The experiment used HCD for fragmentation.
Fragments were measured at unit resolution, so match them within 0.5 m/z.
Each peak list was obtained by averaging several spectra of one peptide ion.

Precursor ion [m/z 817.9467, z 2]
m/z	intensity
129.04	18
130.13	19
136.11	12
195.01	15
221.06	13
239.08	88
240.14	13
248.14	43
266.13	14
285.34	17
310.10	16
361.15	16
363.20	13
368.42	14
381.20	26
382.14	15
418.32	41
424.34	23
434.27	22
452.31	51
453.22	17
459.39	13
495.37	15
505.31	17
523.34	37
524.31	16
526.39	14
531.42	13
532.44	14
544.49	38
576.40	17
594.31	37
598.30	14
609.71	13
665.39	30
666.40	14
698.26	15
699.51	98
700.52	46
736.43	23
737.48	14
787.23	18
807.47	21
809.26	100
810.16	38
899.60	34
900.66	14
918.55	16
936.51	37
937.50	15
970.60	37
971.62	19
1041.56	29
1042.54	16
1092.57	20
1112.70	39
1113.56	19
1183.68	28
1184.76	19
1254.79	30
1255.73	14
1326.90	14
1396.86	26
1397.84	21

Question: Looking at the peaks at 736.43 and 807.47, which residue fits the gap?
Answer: Observed difference: 71.04. Matching residue: alanine (A). Residue mass: 71.04.

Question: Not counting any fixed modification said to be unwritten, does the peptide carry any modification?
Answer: No, nothing to report.

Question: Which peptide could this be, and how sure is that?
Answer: HTAAAAAAAAEPALGLTK, 0.99

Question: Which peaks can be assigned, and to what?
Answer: 248.14 -> y2 +TK, 418.32 -> y4 +GL, 531.42 -> y5 +L, 699.51 -> y7 +PA, 899.60 -> y9 +AE, 970.60 -> y10 +A, 1041.56 -> y11 +A, 1112.70 -> y12 +A, 1183.68 -> y13 +A, 1254.79 -> y14 +A, 1396.86 -> y16 +AA, 239.08 -> b2 +HT, 310.10 -> b3 +A, 381.20 -> b4 +A, 452.31 -> b5 +A, 523.34 -> b6 +A, 594.31 -> b7 +A, 665.39 -> b8 +A, 736.43 -> b9 +A, 807.47 -> b10 +A, 936.51 -> b11 +E, 130.13 -> y1-NH3, 221.06 -> b2-H2O, 363.20 -> b4-H2O, 434.27 -> b5-H2O, 505.31 -> b6-H2O, 576.40 -> b7-H2O, 918.55 -> b11-H2O, 424.34 -> a5, 495.37 -> a6, 809.26 -> precursor-H2O 2+, 453.22 -> b5 M+1, 524.31 -> b6 M+1, 666.40 -> b8 M+1, 700.52 -> y7 M+1, 737.48 -> b9 M+1, 900.66 -> y9 M+1, 937.50 -> b11 M+1, 971.62 -> y10 M+1, 1042.54 -> y11 M+1, 1113.56 -> y12 M+1, 1184.76 -> y13 M+1, 1255.73 -> y14 M+1, 1397.84 -> y16 M+1